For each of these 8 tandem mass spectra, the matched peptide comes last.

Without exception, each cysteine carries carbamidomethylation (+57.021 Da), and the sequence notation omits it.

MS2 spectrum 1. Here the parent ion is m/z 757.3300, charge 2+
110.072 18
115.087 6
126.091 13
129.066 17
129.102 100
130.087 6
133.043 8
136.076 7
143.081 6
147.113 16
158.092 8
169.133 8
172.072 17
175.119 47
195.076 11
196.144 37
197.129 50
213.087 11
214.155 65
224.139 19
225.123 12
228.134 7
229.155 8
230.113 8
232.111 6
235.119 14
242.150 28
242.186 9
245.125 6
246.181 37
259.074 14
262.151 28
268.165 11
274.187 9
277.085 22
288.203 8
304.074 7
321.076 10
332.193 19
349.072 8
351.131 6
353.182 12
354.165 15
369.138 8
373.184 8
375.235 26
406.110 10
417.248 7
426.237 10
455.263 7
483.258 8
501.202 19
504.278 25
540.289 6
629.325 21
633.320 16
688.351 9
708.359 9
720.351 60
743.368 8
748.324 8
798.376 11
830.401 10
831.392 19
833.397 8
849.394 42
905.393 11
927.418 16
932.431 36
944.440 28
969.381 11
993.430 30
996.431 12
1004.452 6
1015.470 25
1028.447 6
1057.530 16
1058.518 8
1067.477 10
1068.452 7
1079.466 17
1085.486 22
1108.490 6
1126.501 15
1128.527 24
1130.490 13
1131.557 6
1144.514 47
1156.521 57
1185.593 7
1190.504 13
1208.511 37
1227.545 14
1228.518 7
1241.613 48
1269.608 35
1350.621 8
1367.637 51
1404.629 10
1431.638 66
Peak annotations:
y(1): 175.119
y(2): 262.151
y(3): 375.235
y(4): 504.278
y(5): 633.320
y(6): 720.351
y(7): 849.394
y(8): 996.431
b(2): 242.150
y(1)-NH3: 158.092
y(2)-NH3: 245.125
y(7)-H2O: 831.392
y(8)-CH4SO: 932.431
y(9)-CH4SO: 1079.466
y(10)-CH4SO: 1208.511
b(2)-H2O: 224.139
b(2)-NH3: 225.123
b(3)-H2O: 353.182
b(3)-NH3: 354.165
b(4)-NH3: 501.202
a(2): 214.155
prec-H2O^2+: 748.324
First choice: QIEM[Oxidation]M[Oxidation]ESEELSR [firm]
Modifications: oxidation on M4 and oxidation on M5; Molecular formula: C59H100N16O26S2; Precursor error: +1.2 ppm; Neutral mass: 1512.645 Da

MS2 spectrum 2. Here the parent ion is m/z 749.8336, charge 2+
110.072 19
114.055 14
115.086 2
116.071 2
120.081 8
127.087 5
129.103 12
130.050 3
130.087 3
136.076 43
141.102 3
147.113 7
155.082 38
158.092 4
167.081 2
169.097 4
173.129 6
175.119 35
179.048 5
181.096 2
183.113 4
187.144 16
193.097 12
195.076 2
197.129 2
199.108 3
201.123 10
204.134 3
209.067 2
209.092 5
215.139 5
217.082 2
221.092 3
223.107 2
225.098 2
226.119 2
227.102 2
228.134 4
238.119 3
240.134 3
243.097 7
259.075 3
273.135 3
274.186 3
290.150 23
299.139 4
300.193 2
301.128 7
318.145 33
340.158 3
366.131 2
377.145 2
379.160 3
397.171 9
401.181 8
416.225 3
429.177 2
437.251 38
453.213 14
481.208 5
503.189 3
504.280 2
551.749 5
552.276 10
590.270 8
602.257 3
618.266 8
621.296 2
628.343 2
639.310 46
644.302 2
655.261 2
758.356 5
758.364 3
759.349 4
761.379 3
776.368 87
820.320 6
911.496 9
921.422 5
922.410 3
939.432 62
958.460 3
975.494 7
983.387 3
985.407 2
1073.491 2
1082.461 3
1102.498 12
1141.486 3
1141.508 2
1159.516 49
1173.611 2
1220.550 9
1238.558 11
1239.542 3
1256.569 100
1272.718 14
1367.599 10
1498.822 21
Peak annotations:
y(1): 175.119
y(2): 274.186
y(3): 437.251
y(4): 552.276
y(5): 639.310
y(6): 776.368
y(7): 939.432
y(8): 1102.498
y(8)^2+: 551.749
y(9): 1159.516
y(10): 1256.569
b(1): 114.055
b(2): 243.097
b(4): 397.171
y(1)-NH3: 158.092
y(5)-H2O: 621.296
y(6)-H2O: 758.356
y(6)-NH3: 759.349
y(7)-H2O: 921.422
y(7)-NH3: 922.410
y(9)-H2O: 1141.508
y(10)-H2O: 1238.558
y(10)-NH3: 1239.542
y(11)-H2O: 1367.599
b(4)-H2O: 379.160
int. PG-CO: 127.087
int. PG: 155.082
int. GY-CO: 193.097
int. EP-CO: 199.108
int. EP-H2O: 209.092
int. GY: 221.092
int. HS: 225.098
int. EP: 227.102
int. YH-CO: 273.135
int. YH: 301.128
int. PGY: 318.145
int. SDY: 366.131
int. PGYY: 481.208
int. YHSD: 503.189
int. PGYYH: 618.266
immonium H: 110.072
immonium Y: 136.076
First choice: [Acetyl]-AEPGYYHSDYVR [firm]
Modifications: acetylation on the N-terminus; Molecular formula: C68H91N17O22; Precursor error: +0.1 ppm; Neutral mass: 1497.653 Da

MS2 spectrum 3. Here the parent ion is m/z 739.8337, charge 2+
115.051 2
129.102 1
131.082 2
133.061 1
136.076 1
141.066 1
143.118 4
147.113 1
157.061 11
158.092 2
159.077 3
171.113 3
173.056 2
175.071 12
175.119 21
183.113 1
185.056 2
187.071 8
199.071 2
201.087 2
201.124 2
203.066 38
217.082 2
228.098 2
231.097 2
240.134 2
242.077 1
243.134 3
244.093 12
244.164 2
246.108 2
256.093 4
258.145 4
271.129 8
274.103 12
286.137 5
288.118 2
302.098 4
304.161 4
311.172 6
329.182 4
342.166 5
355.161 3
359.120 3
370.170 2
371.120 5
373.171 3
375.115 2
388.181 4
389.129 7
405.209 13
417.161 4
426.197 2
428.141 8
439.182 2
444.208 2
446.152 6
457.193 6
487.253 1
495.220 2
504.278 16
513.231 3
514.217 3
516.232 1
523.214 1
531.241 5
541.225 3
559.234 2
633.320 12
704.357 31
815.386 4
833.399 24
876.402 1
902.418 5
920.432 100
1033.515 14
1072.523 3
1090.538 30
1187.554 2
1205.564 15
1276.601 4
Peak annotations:
y(1): 175.119
y(2): 304.161
y(3): 405.209
y(4): 504.278
y(5): 633.320
y(6): 704.357
y(7): 833.399
y(8): 920.432
y(9): 1033.515
y(10): 1090.538
y(11): 1205.564
y(12): 1276.601
b(2): 203.066
b(3): 274.103
b(4): 389.129
b(5): 446.152
b(6): 559.234
y(1)-NH3: 158.092
y(3)-NH3: 388.181
y(4)-NH3: 487.253
y(7)-H2O: 815.386
y(8)-H2O: 902.418
y(10)-H2O: 1072.523
y(11)-H2O: 1187.554
b(2)-H2O: 185.056
b(3)-H2O: 256.093
b(4)-H2O: 371.120
b(5)-H2O: 428.141
b(6)-H2O: 541.225
a(2): 175.071
a(3): 246.108
a(6): 531.241
int. GL-CO: 143.118
int. DA-CO: 159.077
int. GL: 171.113
int. DG: 173.056
int. LS-H2O: 183.113
int. DA: 187.071
int. SE-H2O: 199.071
int. EA: 201.087
int. LS: 201.124
int. SE: 217.082
int. TE: 231.097
int. GLS-H2O: 240.134
int. ADG: 244.093
int. GLS: 258.145
int. DGL: 286.137
int. SEA: 288.118
int. DAD: 302.098
int. DADG: 359.120
int. DGLS: 373.171
int. SEAE: 417.161
First choice: SDADGLSEAEVTER [firm]
Modifications: none; Molecular formula: C58H95N17O28; Precursor error: -0.3 ppm; Neutral mass: 1477.653 Da

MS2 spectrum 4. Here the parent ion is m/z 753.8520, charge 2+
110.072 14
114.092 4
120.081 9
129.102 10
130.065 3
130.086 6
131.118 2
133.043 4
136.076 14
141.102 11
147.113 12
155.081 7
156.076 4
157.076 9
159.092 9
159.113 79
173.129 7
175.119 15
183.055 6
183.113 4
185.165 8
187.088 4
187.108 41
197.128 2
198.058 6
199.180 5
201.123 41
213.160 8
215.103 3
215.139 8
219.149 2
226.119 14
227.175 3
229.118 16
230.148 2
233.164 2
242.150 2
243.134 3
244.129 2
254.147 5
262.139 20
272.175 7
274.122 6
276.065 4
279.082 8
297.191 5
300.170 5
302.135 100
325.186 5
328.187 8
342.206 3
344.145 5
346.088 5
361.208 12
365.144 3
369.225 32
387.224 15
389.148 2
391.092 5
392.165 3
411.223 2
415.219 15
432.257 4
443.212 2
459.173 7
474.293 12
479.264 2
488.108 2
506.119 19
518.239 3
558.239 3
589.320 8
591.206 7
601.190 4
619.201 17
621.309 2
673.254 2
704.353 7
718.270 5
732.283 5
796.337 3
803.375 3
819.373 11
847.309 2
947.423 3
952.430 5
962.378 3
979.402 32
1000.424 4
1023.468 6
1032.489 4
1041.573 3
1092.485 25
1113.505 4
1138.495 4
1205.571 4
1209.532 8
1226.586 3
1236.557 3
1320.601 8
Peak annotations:
y(1): 147.113
y(2): 262.139
y(3): 361.208
y(4): 474.293
y(5): 589.320
y(7): 819.373
y(8): 979.402
y(9): 1092.485
y(10): 1205.571
y(11): 1320.601
b(2): 187.108
b(3): 302.135
b(4): 415.219
y(1)-H2O: 129.102
y(1)-NH3: 130.086
y(2)-H2O: 244.129
y(8)-NH3: 962.378
a(2): 159.113
a(4): 387.224
int. LV-CO: 185.165
int. II-CO: 199.180
int. DI-CO: 201.123
int. LV: 213.160
int. VD: 215.103
int. II: 227.175
int. DI: 229.118
int. IC: 274.122
int. CD: 276.065
int. VDI: 328.187
int. DDL: 344.145
int. DDD: 346.088
int. ICD: 389.148
int. CDD: 391.092
int. DDLV: 443.212
int. DDDL: 459.173
int. CDDD: 506.119
immonium C(cam): 133.043
First choice: SVDIICDDDLVDK [firm]
Modifications: only the fixed ones; Molecular formula: C62H103N15O26S; Precursor error: -1.7 ppm; Neutral mass: 1505.689 Da

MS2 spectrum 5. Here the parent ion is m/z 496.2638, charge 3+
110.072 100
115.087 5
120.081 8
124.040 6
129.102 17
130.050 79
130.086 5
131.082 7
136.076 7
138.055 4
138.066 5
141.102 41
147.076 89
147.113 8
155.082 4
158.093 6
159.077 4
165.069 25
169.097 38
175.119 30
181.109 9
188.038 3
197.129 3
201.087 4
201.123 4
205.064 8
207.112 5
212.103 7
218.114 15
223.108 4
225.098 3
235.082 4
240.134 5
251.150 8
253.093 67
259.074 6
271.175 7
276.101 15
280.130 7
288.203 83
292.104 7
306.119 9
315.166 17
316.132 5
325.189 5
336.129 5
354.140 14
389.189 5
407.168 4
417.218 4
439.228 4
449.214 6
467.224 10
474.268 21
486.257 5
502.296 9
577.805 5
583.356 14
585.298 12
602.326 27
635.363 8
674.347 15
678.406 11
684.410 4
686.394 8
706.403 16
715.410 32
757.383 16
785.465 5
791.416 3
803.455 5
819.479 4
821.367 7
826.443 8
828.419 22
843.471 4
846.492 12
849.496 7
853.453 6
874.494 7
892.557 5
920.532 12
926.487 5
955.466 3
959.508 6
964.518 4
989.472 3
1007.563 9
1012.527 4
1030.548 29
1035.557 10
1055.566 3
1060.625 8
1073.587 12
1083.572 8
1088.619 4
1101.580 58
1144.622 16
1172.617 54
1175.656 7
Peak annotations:
y(1): 147.076
y(2): 218.114
y(3): 315.166
b(2): 253.093
b(3): 354.140
b(4): 467.224
b(7): 791.416
b(9): 959.508
b(10): 1030.548
b(11): 1101.580
b(12): 1172.617
y(1)-NH3: 130.050
y(2)-NH3: 201.087
b(2)-H2O: 235.082
b(3)-H2O: 336.129
b(4)-H2O: 449.214
b(10)-H2O: 1012.527
b(11)-H2O: 1083.572
b(12)-H2O^2+: 577.805
a(2): 225.098
a(4): 439.228
a(11): 1073.587
a(12): 1144.622
int. PA-CO: 141.102
int. PA: 169.097
int. PAA: 240.134
immonium H: 110.072
First choice: HDTLPARPAAAAPAQ [firm]
Modifications: none; Molecular formula: C64H103N21O20; Precursor error: +0.5 ppm; Neutral mass: 1485.770 Da

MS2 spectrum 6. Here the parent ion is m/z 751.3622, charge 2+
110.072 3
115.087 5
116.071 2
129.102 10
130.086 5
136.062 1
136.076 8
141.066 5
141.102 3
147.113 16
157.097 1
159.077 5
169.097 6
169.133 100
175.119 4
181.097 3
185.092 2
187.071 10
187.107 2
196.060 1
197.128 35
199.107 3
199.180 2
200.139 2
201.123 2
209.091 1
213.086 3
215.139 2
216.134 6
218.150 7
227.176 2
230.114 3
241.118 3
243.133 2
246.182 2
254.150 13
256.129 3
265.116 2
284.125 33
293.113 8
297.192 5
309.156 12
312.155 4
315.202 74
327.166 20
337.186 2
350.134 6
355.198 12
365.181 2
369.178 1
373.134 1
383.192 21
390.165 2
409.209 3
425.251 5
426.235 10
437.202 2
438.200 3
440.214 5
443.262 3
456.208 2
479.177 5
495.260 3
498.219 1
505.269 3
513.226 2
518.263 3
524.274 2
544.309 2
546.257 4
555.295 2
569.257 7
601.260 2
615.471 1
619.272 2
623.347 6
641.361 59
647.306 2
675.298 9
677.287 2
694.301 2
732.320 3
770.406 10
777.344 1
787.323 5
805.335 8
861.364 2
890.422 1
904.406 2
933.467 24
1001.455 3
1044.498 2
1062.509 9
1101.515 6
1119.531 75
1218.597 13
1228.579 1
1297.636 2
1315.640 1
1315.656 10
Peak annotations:
y(1): 147.113
y(2): 218.150
y(3): 315.202
y(4): 443.262
y(5): 544.309
y(6): 641.361
y(7): 770.406
y(8): 933.467
y(9): 1062.509
y(10): 1119.531
y(11): 1218.597
y(12): 1315.656
b(2): 187.071
b(3): 284.125
b(4): 383.192
b(5): 440.214
b(6): 569.257
b(7): 732.320
b(8): 861.364
y(1)-H2O: 129.102
y(1)-NH3: 130.086
y(2)-H2O: 200.139
y(2)-NH3: 201.123
y(3)-H2O: 297.192
y(4)-H2O: 425.251
y(4)-NH3: 426.235
y(6)-H2O: 623.347
y(9)-H2O: 1044.498
y(10)-H2O: 1101.515
y(12)-H2O: 1297.636
b(4)-H2O: 365.181
a(2): 159.077
a(3): 256.129
a(4): 355.198
int. PA-CO: 141.102
int. VG: 157.097
int. PA: 169.097
int. PV-CO: 169.133
int. PT-H2O: 181.097
int. DP-CO: 185.092
int. PV: 197.128
int. PT: 199.107
int. DP: 213.086
int. TQ: 230.114
int. PVG: 254.150
int. EY-CO: 265.116
int. EY: 293.113
int. PTQ-H2O: 309.156
int. DPV: 312.155
int. PTQ: 327.166
int. GEY: 350.134
int. DPVG: 369.178
int. YEP: 390.165
int. EPTQ: 456.208
int. GEYE: 479.177
int. PVGEY: 546.257
int. PVGEYE: 675.298
immonium Y: 136.076
First choice: ADPVGEYEPTQPAK [firm]
Modifications: none; Molecular formula: C66H100N16O24; Precursor error: +0.1 ppm; Neutral mass: 1500.710 Da

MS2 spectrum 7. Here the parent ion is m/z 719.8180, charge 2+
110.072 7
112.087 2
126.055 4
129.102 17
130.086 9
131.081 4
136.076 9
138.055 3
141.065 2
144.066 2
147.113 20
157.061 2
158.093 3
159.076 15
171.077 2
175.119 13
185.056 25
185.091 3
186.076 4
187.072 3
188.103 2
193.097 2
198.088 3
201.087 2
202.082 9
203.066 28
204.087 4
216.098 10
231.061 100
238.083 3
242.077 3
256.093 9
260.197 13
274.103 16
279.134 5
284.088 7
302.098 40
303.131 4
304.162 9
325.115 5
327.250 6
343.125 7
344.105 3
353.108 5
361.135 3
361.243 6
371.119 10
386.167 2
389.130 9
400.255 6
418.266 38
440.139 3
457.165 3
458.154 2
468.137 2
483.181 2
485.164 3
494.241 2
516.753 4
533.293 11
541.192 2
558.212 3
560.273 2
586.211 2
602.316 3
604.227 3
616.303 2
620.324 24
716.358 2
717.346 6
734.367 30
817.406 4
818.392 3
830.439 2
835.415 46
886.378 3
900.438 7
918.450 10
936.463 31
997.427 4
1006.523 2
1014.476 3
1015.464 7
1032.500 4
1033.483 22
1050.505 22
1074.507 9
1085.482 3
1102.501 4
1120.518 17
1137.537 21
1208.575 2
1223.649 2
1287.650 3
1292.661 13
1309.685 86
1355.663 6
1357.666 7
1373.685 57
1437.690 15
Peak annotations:
y(1): 147.113
y(2): 260.197
y(3): 361.243
y(4): 418.266
y(5): 533.293
y(6): 620.324
y(7): 734.367
y(8): 835.415
y(9): 936.463
y(10): 1050.505
y(11): 1137.537
y(12): 1208.575
b(2): 231.061
b(3): 302.098
b(4): 389.130
b(6): 604.227
y(1)-H2O: 129.102
y(1)-NH3: 130.086
y(4)-H2O: 400.255
y(6)-H2O: 602.316
y(7)-H2O: 716.358
y(7)-NH3: 717.346
y(8)-H2O: 817.406
y(8)-NH3: 818.392
y(9)-H2O: 918.450
y(10)-H2O: 1032.500
y(10)-NH3: 1033.483
y(10)-H2O^2+: 516.753
y(11)-NH3: 1120.518
y(11)-H2O^2+: 560.273
b(3)-H2O: 284.088
b(4)-H2O: 371.119
b(5)-H2O: 485.164
b(6)-H2O: 586.211
a(2): 203.066
a(3): 274.103
a(4): 361.135
int. AS-CO: 131.081
int. AS-H2O: 141.065
int. AS: 159.076
int. DA: 187.072
int. NT-CO: 188.103
int. NT-H2O: 198.088
int. SN: 202.082
int. NT: 216.098
int. SNT: 303.131
First choice: DDASNTTNSDGTLK [firm]
Modifications: none; Molecular formula: C55H91N17O28; Precursor error: -0.3 ppm; Organism: Spodoptera frugiperda; Neutral mass: 1437.621 Da

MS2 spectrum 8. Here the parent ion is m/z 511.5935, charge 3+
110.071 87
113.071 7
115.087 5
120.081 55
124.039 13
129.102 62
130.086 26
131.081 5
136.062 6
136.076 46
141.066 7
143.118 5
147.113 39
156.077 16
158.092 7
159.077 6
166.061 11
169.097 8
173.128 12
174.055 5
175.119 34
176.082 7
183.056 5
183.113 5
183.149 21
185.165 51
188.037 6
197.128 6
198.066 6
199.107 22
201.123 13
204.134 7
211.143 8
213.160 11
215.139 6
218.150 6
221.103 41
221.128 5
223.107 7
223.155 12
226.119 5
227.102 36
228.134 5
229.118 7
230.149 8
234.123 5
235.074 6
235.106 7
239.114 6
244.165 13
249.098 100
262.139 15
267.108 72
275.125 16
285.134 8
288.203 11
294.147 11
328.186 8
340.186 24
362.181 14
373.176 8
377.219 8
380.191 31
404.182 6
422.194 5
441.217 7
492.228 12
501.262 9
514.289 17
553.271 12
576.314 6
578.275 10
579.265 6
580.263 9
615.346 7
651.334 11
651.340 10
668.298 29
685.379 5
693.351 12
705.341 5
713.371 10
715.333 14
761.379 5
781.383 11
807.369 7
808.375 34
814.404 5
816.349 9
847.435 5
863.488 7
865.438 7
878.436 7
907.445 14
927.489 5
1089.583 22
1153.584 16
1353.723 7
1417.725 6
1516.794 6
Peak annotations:
y(1): 147.113
y(2): 294.147
y(3): 441.217
y(4): 578.275
y(5): 715.333
y(6): 814.404
y(7): 927.489
y(9): 1153.584
b(2): 267.108
b(3): 380.191
y(1)-H2O: 129.102
y(1)-NH3: 130.086
y(2)-CH4SO: 230.149
y(3)-CH4SO: 377.219
y(5)-CH4SO: 651.334
y(7)-CH4SO: 863.488
y(9)-CH4SO: 1089.583
y(11)-H2O^2+: 693.351
b(2)-H2O: 249.098
b(3)-H2O: 362.181
a(2): 239.114
int. IPE: 340.186
int. HHF: 422.194
int. PELVH: 576.314
int. PELVHH: 713.371
immonium H: 110.071
immonium F: 120.081
First choice: EHIPELVHHFM[Oxidation]K [firm]
Modifications: oxidation on M11; Molecular formula: C70H105N19O18S; Precursor error: -1.2 ppm; Organism: Spodoptera frugiperda; Neutral mass: 1531.759 Da

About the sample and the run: The study's record names Spodoptera frugiperda and Trichoplusia ni. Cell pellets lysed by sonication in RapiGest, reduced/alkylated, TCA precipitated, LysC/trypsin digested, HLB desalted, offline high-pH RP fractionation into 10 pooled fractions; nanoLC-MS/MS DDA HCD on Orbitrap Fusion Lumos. The peptides come from proteins digested with trypsin. Processing: isotope clusters collapsed and converted to charge 1; other peaks left as measured.